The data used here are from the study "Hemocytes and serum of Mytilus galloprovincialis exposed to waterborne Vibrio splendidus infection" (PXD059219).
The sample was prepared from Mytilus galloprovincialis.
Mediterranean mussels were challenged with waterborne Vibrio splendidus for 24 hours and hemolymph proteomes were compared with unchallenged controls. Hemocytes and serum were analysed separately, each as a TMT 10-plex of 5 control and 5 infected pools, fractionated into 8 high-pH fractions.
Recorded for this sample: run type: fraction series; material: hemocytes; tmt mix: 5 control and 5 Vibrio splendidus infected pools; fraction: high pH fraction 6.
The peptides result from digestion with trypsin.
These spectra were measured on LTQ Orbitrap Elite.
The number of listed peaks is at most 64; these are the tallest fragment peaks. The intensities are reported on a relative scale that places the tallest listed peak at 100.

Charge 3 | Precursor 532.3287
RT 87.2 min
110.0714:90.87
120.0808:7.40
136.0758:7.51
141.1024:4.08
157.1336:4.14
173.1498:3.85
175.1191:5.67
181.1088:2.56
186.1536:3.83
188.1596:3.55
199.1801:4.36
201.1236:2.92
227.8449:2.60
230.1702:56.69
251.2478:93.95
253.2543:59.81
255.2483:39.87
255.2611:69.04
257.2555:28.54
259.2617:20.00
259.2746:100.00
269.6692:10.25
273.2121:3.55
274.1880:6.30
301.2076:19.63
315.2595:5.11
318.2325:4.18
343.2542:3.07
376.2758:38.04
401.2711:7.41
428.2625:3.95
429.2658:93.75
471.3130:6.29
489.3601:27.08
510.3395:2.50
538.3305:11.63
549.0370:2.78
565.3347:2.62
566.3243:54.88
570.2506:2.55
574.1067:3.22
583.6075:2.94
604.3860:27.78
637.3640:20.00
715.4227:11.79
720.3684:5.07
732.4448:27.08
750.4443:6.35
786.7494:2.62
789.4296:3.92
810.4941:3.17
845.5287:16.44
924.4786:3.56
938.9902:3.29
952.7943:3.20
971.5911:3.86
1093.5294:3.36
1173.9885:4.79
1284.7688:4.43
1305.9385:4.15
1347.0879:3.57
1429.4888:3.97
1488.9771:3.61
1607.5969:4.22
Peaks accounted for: y1 +K(+229.16) (376.2758); y2 +L (489.3601); y3 +D (604.3860); y4 +Q (732.4448); y5 +I (845.5287); b1 +(+229.16)-A (301.2076); b2 +Q (429.2658); b3 +H (566.3243); b4 +A (637.3640); b5 +L (750.4443); y4-NH3 (715.4227); a1 (273.2121); a2 (401.2711); a3 (538.3305); immonium H (110.0714); cleaved tag (230.1702)
Best match: (+229.16)-AQHALIQDLK(+229.16), probability 99%
Modifications: a TMT 6/10/11-plex tag on the N-terminus and a TMT 6/10/11-plex tag on K10
Calculated mass: 1593.9608 Da
Mass error: +2.2 ppm
Intensity explained: 47%
Bonds covered: 9 of 9
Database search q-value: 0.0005